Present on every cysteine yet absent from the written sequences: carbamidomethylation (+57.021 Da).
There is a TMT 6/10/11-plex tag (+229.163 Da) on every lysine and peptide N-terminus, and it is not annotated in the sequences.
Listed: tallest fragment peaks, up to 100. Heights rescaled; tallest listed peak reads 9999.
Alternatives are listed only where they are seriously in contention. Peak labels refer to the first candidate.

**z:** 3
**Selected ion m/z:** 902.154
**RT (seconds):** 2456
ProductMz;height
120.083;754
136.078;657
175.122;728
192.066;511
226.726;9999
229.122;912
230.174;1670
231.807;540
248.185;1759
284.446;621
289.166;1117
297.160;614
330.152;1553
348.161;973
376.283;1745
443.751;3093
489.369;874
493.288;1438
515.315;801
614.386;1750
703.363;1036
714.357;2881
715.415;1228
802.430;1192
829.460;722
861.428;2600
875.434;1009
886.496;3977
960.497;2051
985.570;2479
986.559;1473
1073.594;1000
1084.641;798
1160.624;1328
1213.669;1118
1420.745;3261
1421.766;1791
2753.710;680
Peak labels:
- 175.122: y1
- 289.166: y2
- 714.357: y6
- 861.428: y7
- 960.497: y8
- 1073.594: y9
- 1160.624: y10
- 1420.745: y12
- 515.315: b3
- 614.386: b4
- 715.415: b5
- 829.460: b6
- 886.496: b7
- 985.570: b8
- 1084.641: b9
- 1213.669: b10
- 802.430: y14-NH3 2+
- 229.122: internal-VE
- 297.160: internal-PQA
- 330.152: internal-PYS-H2O
- 348.161: internal-PYS
- 120.083: F immonium
- 136.078: Y immonium
- 230.174: intact tag
- 986.559: b8 isotope
- 1421.766: y12 isotope
Peptide: GVEVTNGVVEAPYSIVFPQAENR - 99%
PTMs: only the fixed ones | Monoisotopic mass: 2703.4071 Da | Matched intensity: 63% | Cleavages seen: 16 of 22 | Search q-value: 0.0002 | Residues whose order the peaks leave open: G1-E3, P12-Y13, P18-E21

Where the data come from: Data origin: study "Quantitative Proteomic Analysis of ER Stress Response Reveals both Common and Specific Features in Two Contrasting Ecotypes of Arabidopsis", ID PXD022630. Source species: Arabidopsis thaliana. Recorded for this sample: material: whole seedlings. Cleavage enzyme: trypsin. Instrument used: Q Exactive. Fragmentation used: HCD.